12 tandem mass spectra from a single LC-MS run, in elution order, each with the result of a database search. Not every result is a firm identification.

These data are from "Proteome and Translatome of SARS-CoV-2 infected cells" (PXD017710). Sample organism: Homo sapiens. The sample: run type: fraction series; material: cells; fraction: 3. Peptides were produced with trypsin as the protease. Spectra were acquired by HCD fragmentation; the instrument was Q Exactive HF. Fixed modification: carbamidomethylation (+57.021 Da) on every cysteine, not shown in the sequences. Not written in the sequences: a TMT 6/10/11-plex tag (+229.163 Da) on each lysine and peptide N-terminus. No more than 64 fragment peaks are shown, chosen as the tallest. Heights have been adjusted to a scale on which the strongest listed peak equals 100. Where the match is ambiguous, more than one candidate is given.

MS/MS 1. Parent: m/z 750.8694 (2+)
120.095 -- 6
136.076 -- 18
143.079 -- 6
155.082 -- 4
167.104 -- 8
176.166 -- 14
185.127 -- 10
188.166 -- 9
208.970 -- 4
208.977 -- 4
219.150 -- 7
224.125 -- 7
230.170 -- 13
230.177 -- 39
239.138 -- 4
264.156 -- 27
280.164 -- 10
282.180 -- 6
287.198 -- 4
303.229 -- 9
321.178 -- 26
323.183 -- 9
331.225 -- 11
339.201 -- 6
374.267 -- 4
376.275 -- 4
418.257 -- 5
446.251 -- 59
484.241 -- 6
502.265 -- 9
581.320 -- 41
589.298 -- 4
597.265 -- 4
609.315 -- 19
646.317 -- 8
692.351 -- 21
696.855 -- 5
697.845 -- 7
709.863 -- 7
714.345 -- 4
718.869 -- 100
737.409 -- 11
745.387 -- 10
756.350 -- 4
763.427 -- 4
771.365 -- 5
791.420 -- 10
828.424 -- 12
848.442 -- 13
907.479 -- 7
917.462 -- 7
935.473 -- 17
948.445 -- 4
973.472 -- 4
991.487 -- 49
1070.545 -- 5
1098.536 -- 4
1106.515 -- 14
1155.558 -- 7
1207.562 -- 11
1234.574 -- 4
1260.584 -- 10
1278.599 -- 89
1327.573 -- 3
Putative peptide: no confident match

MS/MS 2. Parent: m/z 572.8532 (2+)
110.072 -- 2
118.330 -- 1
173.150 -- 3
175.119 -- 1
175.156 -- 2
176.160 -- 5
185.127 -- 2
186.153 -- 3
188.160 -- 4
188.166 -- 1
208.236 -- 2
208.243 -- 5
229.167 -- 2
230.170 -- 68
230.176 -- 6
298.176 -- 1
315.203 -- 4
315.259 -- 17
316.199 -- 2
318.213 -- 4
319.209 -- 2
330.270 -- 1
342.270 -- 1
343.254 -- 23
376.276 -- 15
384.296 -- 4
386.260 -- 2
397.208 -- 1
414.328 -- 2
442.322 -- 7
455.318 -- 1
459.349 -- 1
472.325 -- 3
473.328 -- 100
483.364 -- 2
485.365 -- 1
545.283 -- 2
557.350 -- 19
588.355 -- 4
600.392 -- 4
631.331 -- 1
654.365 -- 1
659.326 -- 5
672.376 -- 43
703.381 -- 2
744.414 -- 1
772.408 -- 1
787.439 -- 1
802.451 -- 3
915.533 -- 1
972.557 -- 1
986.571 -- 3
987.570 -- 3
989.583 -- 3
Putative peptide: no confident match

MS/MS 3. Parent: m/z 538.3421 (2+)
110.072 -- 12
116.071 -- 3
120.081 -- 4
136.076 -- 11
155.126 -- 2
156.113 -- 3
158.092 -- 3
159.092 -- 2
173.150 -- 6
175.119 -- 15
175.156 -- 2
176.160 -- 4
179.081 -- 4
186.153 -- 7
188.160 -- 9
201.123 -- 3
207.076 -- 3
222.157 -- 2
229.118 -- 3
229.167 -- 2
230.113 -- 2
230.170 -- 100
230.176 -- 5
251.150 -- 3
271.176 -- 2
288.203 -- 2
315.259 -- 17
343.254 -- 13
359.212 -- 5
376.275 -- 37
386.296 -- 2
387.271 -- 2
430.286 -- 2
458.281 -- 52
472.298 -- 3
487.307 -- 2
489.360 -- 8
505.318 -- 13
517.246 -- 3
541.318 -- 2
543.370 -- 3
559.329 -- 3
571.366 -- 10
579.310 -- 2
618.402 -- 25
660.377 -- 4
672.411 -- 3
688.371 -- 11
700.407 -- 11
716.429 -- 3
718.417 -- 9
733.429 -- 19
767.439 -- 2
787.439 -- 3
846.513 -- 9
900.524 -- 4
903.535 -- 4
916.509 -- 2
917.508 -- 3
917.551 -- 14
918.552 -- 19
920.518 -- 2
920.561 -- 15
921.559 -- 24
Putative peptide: no reliable match
Seems to contain ions of: ELSEVLR [z=2] - 175.12 is y1 | 288.20 is y2 | 387.27 is y3 | 472.30 is b2 | 559.33 is b3 | 688.37 is b4 | 716.43 is y6 | 787.44 is b5 | 900.52 is b6

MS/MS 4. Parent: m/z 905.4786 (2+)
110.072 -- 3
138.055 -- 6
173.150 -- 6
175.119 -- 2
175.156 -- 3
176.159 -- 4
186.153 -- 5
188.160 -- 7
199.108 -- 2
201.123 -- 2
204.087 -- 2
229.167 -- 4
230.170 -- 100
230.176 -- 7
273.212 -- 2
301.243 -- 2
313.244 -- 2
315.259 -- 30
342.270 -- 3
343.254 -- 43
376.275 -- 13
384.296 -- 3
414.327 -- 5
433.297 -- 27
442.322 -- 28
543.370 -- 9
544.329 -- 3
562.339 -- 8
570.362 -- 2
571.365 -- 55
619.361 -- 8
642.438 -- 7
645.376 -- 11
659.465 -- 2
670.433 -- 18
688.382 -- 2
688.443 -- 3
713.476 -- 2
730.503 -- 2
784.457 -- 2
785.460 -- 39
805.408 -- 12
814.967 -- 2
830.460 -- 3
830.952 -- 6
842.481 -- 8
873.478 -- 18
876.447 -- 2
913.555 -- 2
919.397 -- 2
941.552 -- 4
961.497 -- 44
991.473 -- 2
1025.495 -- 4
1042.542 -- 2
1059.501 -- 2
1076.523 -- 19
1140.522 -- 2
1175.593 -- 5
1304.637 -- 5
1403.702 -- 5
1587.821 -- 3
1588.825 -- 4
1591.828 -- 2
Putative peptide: ILDVDWCTSDK
Conf.: 45%
Lower-ranked matches: none of these (confidence 55%)
Interpreted peaks: 230.17 is cleaved tag | 315.26 is a1 | 343.25 is b1 | 376.28 is y1 | 543.37 is a3 | 571.37 is b3 | 642.44 is a4 | 670.43 is b4 | 785.46 is b5 | 1025.50 is y6 | 1140.52 is y7

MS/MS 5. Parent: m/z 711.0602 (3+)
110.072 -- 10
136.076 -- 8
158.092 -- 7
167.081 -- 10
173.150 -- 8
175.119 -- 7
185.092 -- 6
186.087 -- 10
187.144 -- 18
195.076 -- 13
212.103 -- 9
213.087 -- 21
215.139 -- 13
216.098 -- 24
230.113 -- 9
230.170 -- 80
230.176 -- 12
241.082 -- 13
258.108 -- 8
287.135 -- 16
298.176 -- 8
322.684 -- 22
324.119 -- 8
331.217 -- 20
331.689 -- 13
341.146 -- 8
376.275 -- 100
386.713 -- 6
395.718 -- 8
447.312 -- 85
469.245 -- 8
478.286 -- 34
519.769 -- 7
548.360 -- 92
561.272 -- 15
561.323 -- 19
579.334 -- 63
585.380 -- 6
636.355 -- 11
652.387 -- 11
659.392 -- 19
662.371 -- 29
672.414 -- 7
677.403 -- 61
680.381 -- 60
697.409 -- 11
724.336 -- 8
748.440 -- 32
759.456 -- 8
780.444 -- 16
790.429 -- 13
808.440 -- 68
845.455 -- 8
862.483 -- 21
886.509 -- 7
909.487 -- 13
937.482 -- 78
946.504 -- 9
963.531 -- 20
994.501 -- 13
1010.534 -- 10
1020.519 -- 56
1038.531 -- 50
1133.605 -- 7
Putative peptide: no reliable match

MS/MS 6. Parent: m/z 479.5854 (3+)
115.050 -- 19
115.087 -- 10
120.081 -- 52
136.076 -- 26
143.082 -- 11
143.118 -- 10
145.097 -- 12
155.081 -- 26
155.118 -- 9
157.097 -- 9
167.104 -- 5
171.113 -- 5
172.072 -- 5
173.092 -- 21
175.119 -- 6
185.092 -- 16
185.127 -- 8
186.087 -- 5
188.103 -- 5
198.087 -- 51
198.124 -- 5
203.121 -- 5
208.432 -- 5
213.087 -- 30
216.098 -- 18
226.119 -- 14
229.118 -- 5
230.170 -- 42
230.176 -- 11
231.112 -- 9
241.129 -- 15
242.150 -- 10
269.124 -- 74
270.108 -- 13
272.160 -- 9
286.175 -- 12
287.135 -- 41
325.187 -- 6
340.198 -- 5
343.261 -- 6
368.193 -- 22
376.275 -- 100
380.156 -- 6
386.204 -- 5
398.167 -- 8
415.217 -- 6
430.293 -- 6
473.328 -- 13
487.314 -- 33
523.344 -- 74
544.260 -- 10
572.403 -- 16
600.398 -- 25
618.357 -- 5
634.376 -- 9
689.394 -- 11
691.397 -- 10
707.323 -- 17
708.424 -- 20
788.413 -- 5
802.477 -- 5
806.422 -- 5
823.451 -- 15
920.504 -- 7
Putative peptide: unknown

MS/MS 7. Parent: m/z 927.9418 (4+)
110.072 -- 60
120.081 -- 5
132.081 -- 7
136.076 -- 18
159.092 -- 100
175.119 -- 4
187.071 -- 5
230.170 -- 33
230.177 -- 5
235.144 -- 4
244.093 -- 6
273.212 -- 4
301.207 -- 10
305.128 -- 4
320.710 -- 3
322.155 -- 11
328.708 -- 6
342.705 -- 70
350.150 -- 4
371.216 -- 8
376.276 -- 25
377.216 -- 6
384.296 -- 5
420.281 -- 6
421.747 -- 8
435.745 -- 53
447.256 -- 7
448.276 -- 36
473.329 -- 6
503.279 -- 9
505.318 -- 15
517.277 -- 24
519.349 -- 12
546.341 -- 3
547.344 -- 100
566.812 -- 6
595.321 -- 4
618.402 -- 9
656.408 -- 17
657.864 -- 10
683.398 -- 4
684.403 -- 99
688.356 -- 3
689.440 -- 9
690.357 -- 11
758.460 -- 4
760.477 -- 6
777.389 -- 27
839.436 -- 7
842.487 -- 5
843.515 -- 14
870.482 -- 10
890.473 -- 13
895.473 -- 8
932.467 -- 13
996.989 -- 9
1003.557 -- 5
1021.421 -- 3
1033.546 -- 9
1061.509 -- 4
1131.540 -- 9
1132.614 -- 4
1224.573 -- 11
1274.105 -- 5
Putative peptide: not identified
Seems to contain ions of: AFVHWYVGEGM[+15.9949]EEGEFSEAREDM[+15.9949]AALEK [z=4] - 376.28 is y1 | 448.28 is b2 | 505.32 is y2 | 547.34 is b3 | 618.40 is y3 | 684.40 is b4 | 689.44 is y4 | 760.48 is y5 | 870.48 is b5 | 1033.55 is b6 | 1132.61 is b7

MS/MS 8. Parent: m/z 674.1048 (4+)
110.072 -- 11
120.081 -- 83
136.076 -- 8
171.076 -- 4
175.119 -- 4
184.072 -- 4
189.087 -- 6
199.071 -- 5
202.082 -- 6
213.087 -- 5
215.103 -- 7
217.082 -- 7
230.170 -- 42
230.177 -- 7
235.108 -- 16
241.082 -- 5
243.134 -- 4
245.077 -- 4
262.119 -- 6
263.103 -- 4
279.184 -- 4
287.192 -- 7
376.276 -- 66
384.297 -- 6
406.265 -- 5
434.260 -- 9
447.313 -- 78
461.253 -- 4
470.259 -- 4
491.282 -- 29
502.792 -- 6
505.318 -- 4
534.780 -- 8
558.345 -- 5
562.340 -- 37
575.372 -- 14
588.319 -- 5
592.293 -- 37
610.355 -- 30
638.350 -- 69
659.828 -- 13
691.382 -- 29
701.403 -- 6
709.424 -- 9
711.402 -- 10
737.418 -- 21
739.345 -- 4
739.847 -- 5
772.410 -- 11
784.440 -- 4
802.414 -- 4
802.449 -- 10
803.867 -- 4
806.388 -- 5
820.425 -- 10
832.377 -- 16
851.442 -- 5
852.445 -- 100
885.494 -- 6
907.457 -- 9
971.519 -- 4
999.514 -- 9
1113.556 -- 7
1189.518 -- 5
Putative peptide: no peptide assigned
Seems to contain ions of: GFGFVDFNSEEDAK [z=3] - 376.28 is y1 | 434.26 is b2 | 447.31 is y2 | 491.28 is b3 | 562.34 is y3 | 638.35 is b4 | 691.38 is y4 | 737.42 is b5 | 820.43 is y5 | 852.45 is b6 | 907.46 is y6 | 999.51 is b7 | 1113.56 is b8

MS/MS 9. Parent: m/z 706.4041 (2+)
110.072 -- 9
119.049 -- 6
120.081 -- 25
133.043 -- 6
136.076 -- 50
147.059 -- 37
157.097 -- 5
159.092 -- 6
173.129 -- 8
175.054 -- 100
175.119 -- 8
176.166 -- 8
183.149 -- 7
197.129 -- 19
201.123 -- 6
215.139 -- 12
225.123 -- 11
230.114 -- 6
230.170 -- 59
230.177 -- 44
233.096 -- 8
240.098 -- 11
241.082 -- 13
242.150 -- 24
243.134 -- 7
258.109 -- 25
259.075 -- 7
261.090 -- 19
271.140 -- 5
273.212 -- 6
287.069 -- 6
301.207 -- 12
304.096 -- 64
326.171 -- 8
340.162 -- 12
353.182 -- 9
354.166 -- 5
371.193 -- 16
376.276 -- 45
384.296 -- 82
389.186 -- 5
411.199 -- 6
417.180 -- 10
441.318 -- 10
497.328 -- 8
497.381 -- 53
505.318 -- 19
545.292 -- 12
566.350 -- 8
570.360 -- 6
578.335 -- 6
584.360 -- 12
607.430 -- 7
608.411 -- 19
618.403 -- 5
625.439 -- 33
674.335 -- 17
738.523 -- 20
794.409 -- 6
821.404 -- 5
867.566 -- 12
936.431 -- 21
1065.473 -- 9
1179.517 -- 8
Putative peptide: unidentified

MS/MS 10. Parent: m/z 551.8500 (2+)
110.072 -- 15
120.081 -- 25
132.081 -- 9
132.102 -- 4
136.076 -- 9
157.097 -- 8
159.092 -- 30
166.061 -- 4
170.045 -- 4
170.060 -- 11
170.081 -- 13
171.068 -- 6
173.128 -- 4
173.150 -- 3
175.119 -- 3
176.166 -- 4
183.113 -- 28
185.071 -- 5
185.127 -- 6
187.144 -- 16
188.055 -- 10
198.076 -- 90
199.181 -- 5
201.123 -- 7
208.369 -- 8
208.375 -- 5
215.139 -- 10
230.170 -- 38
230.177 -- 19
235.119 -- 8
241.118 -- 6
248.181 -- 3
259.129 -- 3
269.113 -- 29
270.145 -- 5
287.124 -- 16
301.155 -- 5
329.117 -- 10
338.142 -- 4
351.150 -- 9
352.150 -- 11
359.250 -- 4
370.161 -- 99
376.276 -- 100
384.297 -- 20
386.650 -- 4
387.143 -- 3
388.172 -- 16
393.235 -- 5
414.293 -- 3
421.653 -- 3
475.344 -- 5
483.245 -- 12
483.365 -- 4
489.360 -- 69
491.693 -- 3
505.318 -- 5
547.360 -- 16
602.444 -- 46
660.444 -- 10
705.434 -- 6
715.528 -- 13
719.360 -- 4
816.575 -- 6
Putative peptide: no reliable match

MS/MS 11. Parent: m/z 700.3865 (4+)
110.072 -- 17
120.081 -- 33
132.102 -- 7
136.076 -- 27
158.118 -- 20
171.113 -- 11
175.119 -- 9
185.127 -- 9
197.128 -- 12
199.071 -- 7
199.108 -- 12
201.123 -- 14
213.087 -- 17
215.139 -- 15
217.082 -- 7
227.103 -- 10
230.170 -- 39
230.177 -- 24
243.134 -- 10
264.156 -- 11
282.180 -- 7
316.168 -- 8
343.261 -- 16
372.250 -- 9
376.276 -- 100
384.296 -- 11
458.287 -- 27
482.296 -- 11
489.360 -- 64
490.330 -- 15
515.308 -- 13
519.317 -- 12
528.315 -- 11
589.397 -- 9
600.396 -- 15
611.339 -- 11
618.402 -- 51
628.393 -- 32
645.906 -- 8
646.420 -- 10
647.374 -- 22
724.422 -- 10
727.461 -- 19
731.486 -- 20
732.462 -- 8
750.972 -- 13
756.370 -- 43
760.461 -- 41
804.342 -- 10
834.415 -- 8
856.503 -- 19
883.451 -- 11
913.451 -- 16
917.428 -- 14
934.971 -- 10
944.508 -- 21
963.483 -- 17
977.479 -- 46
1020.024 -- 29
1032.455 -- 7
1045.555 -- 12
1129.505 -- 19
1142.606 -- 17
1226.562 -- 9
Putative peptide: no confident match

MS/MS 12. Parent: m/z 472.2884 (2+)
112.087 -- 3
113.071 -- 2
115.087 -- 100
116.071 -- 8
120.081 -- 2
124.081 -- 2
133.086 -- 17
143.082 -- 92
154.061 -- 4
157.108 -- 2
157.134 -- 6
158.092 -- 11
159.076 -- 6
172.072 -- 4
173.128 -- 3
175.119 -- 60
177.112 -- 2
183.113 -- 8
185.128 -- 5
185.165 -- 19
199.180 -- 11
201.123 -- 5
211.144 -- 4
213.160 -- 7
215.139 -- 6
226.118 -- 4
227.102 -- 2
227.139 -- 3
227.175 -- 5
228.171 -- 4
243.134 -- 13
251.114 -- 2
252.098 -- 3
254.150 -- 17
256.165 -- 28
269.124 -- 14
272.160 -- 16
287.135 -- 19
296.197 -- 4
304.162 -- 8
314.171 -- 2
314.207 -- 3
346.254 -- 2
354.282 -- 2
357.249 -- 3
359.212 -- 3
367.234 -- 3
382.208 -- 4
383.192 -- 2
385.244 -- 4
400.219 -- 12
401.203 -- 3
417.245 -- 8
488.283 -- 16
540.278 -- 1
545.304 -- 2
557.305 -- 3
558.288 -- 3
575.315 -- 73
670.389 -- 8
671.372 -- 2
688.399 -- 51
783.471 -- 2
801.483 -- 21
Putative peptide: unidentified